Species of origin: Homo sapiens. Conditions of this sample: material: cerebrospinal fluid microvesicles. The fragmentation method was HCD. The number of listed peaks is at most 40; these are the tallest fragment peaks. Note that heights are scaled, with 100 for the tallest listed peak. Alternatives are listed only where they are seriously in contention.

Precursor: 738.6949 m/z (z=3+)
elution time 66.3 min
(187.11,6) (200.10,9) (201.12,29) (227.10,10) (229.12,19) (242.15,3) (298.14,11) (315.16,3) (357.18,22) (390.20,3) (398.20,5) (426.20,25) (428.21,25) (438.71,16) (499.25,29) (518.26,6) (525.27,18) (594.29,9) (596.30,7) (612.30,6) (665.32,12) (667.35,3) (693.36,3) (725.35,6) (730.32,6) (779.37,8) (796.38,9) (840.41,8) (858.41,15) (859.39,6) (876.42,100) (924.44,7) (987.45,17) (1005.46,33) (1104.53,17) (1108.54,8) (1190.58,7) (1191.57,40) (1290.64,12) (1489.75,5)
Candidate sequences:
1. DLQAAPEAQVSVQ[Deamidated]PNFQQDK, 0.99
Molecular formula: C95H148N26O35; Calculated mass: 2213.0600 Da; Precursor mass error: +1.3 ppm; Intensity explained: 92%; Source protein: Prostaglandin-H2 D-isomerase (PTGDS, P41222); Position in protein: 19-38; Measured neutral mass: 2213.063 Da; Residues the ladder does not order: D1-L2, Q18-K20
Ion assignments: 187.11 int VS, 200.10 int QA, 201.12 a2, 227.10 int PE, 229.12 b2, 242.15 int LQ, 298.14 int APE, 357.18 b3, 390.20 y3, 426.20 int PEAQ, 428.21 b4, 438.71 y7^2, 499.25 b5, 518.26 y4, 525.27 int PEAQV, 596.30 b6, 612.30 int PEAQVS, 665.32 y5, 725.35 b7, 730.32 int PNFQQD, 779.37 y6, 796.38 b8, 858.41 y15^2, 859.39 y7-17, 876.42 y7, 924.44 b9, 987.45 y8-18, 1005.46 y8, 1104.53 y9, 1191.57 y10, 1290.64 y11, 1489.75 y13